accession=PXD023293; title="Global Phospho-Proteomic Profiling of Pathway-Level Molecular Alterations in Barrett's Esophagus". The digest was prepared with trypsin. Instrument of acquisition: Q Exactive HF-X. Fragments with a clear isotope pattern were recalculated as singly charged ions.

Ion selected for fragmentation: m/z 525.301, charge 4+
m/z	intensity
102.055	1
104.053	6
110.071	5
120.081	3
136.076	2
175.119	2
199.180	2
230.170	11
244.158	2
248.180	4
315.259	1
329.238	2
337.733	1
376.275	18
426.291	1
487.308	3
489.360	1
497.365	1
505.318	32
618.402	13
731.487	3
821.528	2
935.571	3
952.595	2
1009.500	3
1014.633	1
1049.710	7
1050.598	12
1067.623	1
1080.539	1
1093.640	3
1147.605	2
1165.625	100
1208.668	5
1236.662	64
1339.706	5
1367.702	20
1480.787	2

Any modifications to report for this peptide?
Yes. Reportable: a TMT 6/10/11-plex tag on the N-terminus, a TMT 6/10/11-plex tag on K1 and a TMT 6/10/11-plex tag on K12.

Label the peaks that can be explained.
376.28,y1 +K[TMT6plex]
505.32,y2 +E
618.40,y3 +I
731.49,y4 +L
337.73,b2++ +[TMT6plex]-K[TMT6plex]S
821.53,b3 +F
935.57,b4 +N
1050.60,b5 +D
1165.63,b6 +D
1236.66,b7 +A
1367.70,b8 +M
1480.79,b9 +L
487.31,y2-H2O
244.16,y2-H2O++
1147.61,b6-H2O
1208.67,a7
1339.71,a8
102.06,Imm-E
104.05,Imm-M
120.08,Imm-F
230.17,cleaved tag

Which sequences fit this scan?
  [TMT6plex]-K[TMT6plex]SFNDDAMLIEK[TMT6plex] [confident, 99%]

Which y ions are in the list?
y1, y2, y3 and y4.

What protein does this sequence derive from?
Methylcrotonoyl-CoA carboxylase subunit alpha, mitochondrial (MCCC1, Q96RQ3), residues 237 to 248.

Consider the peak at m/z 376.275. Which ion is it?
At m/z 376.275 the ion is y1, which denotes the last residue (K), charge 1+.